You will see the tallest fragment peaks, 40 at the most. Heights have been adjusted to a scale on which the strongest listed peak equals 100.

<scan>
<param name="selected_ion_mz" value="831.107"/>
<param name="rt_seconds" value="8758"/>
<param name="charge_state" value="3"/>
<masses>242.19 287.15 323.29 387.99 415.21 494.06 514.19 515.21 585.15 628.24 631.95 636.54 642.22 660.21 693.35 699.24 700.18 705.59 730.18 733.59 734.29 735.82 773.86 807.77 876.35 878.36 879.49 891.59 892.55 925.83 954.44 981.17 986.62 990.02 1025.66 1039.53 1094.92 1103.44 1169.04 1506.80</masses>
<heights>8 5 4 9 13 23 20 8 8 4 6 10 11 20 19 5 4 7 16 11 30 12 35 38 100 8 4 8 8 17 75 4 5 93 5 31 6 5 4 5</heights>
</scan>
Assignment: [+42.0106]-MLQVAGVHFGFFEPDEIRK[+229.1629]
Posterior probability: 99%
PTMs: acetylation on the N-terminus and a TMT 6/10/11-plex tag on K19
Molecular formula: C113[13C]4H176N27[15N]O30S
Calculated mass: 2490.2932 Da
Explained intensity: 88%
Bonds covered: 14 of 18
From protein: DNA-directed RNA polymerase subunit (PAPYR_4329, A0ABQ8UK52)
Protein positions: 1-19
Measured neutral mass: 2490.299 Da
Peaks accounted for:
- b2, 287.15
- y3++, 323.29
- y4++, 387.99
- b3, 415.21
- y6++, 494.06
- b4, 514.19
- b4 isotope, 515.21
- b5, 585.15
- y8++, 631.95
- y14+++, 636.54
- b6, 642.22
- y15+++, 660.21
- y16+++, 693.35
- y9++, 705.59
- y10++, 734.29
- y17+++, 735.82
- y18+++, 773.86
- y11++, 807.77
- y12++, 876.35
- b8, 878.36
- b8 isotope, 879.49
- y13++, 925.83
- y14++, 954.44
- y6, 986.62
- y15++, 990.02
- y16++, 1039.53
- y17++, 1103.44

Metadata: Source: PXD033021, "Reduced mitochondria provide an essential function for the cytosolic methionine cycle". The sample analysed here came from Paratrimastix pyriformis. Experimental condition: material: cells; tmt channels: differential centrifugation subcellular fractions (LOPIT). Peptides were generated by digestion with trypsin. Instrument: Orbitrap Fusion; fragmentation: CID. Fragment tolerance: 0.5 m/z.